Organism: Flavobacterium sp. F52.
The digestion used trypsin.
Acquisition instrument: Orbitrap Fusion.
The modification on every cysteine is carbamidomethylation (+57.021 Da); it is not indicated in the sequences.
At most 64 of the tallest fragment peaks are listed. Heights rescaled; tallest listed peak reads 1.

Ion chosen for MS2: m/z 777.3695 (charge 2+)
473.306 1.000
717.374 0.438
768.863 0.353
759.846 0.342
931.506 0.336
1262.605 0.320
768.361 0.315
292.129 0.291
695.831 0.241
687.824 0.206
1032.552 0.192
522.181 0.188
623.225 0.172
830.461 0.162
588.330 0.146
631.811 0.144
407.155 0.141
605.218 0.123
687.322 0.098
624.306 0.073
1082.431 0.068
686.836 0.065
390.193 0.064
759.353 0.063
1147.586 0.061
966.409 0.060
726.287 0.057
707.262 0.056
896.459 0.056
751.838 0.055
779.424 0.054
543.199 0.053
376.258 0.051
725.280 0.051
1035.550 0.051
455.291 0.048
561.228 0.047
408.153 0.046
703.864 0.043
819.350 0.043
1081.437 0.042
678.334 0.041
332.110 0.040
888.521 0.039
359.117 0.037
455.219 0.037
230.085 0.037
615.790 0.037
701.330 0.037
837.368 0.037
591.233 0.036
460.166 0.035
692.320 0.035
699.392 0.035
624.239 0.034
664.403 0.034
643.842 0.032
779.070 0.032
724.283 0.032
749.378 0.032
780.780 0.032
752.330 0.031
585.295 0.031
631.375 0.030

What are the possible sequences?
YQDDTTIEDPKTK (near certain)

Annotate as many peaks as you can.
  292.129 b2+
  332.110 DDT internal
  359.117 QDD internal
  376.258 y3+
  407.155 b3+
  455.291 y4-H2O+
  460.166 QDDT internal
  473.306 y4+
  522.181 b4+
  588.330 y5+
  605.218 b5-H2O+
  623.225 b5+
  631.811 y11++
  686.836 y12-H2O++
  687.322 y12-NH3++
  695.831 y12++
  707.262 b6-NH3+
  717.374 y6+
  724.283 b6+
  768.361 prec-H2O++
  768.863 prec-NH3++
  819.350 b7-H2O+
  830.461 y7+
  837.368 b7+
  931.506 y8+
  966.409 b8+
  1032.552 y9+
  1081.437 b9+
  1147.586 y10+
  1262.605 y11+

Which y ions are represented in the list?
y3, y4, y5, y6, y7, y8, y9, y10, y11 and y12.